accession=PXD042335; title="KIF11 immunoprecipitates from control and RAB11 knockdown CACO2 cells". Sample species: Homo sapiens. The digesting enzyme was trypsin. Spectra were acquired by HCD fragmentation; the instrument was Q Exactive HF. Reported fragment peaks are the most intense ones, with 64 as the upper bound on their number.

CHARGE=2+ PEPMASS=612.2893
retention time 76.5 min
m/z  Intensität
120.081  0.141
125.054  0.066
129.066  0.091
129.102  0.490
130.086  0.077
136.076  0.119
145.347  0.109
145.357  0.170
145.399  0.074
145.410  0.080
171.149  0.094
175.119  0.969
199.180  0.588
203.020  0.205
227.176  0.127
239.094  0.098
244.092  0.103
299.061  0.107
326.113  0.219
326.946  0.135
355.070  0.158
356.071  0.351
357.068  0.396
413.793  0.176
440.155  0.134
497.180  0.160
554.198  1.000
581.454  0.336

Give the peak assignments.
175.119 y1 | 326.113 y2 | 440.155 y3 | 497.180 y4 | 554.198 y5 | 227.176 b2 | 199.180 a2 | 244.092 QD internal

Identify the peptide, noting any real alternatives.
ILQDSLGGNC(+47.98)R
Est. probability: 90%
Other possibilities: none close

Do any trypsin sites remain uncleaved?
Missed sites: 0.

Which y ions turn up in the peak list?
y1, y2, y3, y4 and y5.